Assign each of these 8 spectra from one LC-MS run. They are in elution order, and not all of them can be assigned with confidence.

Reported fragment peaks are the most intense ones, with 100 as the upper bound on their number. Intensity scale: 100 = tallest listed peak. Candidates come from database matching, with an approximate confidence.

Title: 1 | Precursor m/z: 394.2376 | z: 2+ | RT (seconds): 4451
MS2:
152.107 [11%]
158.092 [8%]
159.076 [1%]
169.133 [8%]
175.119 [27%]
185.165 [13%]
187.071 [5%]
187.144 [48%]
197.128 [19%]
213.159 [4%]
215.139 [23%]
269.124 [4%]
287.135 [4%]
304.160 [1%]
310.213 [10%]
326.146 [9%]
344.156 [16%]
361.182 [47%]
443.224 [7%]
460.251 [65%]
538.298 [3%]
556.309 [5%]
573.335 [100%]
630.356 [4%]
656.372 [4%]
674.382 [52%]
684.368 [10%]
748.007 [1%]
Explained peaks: 175.119 y1 +R; 304.160 y2 +E; 361.182 y3 +G; 460.251 y4 +V; 573.335 y5 +L; 674.382 y6 +T; 215.139 b2 +LT; 158.092 y1-NH3; 287.135 y2-NH3; 344.156 y3-NH3; 443.224 y4-NH3; 556.309 y5-NH3; 656.372 y6-H2O; 197.128 b2-H2O; 310.213 b3-H2O; 187.144 a2; 159.076 int GE-CO; 185.165 int LV-CO; 187.071 int GE; 213.159 int LV
Possible identities:
1) LTLVGER (98%)
Chemical formula: C34H62N10O11
Calculated monoisotopic mass: 786.4600 Da
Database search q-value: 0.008
Precursor neutral mass: 786.461 Da

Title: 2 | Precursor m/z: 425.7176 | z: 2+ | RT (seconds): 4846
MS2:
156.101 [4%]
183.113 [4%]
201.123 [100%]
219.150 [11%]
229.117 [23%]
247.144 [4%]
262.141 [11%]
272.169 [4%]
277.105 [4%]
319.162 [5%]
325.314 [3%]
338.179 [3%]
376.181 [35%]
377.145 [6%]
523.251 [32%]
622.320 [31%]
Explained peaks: 262.141 y2 +DK; 319.162 y3 +G; 376.181 y4 +G; 523.251 y5 +F; 622.320 y6 +V; 229.117 b2 +DI; 201.123 a2; 219.150 int VF-CO; 247.144 int VF; 377.145 int FGGD
Possible identities:
1) DIVFGGDK (90%)
Chemical formula: C38H59N9O13
Calculated monoisotopic mass: 849.4232 Da
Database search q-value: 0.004
Precursor neutral mass: 849.421 Da

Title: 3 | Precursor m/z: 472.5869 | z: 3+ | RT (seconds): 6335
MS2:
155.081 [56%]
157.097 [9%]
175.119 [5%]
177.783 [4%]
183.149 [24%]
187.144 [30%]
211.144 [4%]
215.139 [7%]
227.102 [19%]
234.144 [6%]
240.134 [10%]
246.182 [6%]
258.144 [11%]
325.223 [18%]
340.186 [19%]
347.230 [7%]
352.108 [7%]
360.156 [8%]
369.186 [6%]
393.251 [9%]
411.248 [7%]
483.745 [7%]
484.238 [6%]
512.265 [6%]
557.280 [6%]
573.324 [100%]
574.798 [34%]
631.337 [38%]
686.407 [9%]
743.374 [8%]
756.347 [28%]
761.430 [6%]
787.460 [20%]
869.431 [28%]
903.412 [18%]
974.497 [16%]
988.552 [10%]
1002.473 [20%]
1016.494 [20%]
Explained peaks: -
Possible identities: not identified
Precursor neutral mass: 1414.739 Da

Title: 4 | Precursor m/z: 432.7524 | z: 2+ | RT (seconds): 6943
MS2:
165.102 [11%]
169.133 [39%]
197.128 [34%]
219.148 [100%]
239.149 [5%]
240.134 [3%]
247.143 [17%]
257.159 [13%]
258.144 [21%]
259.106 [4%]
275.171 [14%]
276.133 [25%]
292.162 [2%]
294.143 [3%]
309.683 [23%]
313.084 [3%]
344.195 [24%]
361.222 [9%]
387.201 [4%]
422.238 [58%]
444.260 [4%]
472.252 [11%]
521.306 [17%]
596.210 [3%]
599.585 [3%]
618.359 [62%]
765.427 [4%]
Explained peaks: 275.171 y2 +QK; 422.238 y3 +F; 521.306 y4 +V; 618.359 y5 +P; 309.683 y5²⁺; 765.427 y6 +F; 247.143 b2 +VF; 344.195 b3 +P; 257.159 y2-H2O; 258.144 y2-NH3; 219.148 a2; 169.133 int PV-CO; 197.128 int PV; 276.133 int FQ; 472.252 int PVFQ
Possible identities:
1) VFPVFQK (90%)
Chemical formula: C44H65N9O9
Calculated monoisotopic mass: 863.4905 Da
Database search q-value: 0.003
Precursor neutral mass: 863.490 Da

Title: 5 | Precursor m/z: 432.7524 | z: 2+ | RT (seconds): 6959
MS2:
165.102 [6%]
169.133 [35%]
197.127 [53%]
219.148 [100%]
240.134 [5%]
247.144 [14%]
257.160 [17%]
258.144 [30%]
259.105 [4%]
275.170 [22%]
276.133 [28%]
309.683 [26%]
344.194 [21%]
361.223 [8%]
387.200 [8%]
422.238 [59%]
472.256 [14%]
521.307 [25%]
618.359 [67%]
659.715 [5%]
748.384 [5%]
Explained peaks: 275.170 y2 +QK; 422.238 y3 +F; 521.307 y4 +V; 618.359 y5 +P; 309.683 y5²⁺; 247.144 b2 +VF; 344.194 b3 +P; 257.160 y2-H2O; 258.144 y2-NH3; 219.148 a2; 169.133 int PV-CO; 197.127 int PV; 276.133 int FQ; 472.256 int PVFQ
Possible identities:
1) VFPVFQK (70%)
Precursor neutral mass: 863.490 Da

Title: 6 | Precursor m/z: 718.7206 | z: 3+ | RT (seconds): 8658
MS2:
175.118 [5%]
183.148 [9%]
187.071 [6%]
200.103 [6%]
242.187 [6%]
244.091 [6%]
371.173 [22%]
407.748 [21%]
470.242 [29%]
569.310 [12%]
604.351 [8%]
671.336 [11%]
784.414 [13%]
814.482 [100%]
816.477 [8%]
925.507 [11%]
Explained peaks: 604.351 y5; 814.482 y7 +PI; 407.748 y7²⁺; 242.187 b2 +LK; 671.336 b6; 784.414 b7 +I; 925.507 y8-NH3; 187.071 int GE; 200.103 int AQ; 244.091 int DQ; 371.173 int PIC(+57.02); 470.242 int PIC(+57.02)V; 569.310 int PIC(+57.02)VV
Possible identities:
1) LKDQGEILEDAQPIC(+57.02)VVVK (90%)
Chemical formula: C94H160N24O31S
Calculated monoisotopic mass: 2153.1402 Da
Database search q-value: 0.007
Precursor neutral mass: 2153.140 Da

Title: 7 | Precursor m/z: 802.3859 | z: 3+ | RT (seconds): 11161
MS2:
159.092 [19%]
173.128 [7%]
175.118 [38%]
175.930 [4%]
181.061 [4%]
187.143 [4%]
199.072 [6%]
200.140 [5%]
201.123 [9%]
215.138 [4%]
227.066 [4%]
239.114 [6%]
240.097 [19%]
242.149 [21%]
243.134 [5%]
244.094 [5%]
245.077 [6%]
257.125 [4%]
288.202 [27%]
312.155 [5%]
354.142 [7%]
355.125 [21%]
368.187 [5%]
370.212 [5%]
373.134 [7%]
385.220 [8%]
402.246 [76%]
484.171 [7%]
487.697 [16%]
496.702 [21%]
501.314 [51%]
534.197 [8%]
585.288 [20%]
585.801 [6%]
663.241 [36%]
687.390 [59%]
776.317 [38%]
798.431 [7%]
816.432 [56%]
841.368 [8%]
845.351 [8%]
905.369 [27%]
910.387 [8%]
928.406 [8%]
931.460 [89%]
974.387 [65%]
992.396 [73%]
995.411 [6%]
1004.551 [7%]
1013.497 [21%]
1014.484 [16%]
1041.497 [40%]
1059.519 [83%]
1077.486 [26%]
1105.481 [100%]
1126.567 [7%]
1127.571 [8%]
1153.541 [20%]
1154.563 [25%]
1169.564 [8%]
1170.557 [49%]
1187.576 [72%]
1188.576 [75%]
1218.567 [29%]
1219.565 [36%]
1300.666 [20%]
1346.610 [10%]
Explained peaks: -
Possible identities: no confident match
Precursor neutral mass: 2404.136 Da

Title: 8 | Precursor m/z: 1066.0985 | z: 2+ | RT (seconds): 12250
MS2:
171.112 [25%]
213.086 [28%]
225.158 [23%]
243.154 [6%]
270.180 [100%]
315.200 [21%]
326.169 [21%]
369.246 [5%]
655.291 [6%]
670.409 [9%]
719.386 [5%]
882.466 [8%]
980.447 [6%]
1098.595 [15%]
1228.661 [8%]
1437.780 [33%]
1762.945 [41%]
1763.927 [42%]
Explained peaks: 315.200 y3 +PAK; 670.409 y6 +LLE; 1098.595 y10; 1437.780 y13 +PLE; 719.386 y13²⁺; 1762.945 y16 +PDL; 171.112 b2 +GL; 270.180 b3 +V; 369.246 b4 +V; 213.086 int PD; 326.169 int PDL; 655.291 int PLEEAD
Possible identities:
1) GLVVPDLPLEEADILLEPAK (90%)
Chemical formula: C98H163N21O31
Calculated monoisotopic mass: 2130.1824 Da
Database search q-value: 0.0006
Precursor neutral mass: 2130.182 Da

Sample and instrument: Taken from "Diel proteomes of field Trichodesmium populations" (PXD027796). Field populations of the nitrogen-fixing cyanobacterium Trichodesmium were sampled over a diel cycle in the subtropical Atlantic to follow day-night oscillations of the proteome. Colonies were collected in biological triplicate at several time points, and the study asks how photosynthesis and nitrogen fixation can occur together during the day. Conditions of this sample: organism: Trichodesmium; material: colonies of mixed morphology; setting: open ocean surface, subtropical Atlantic; extract: SDS protein extract, tryptic digest. The digestion used trypsin. Instrument | Q Exactive HF.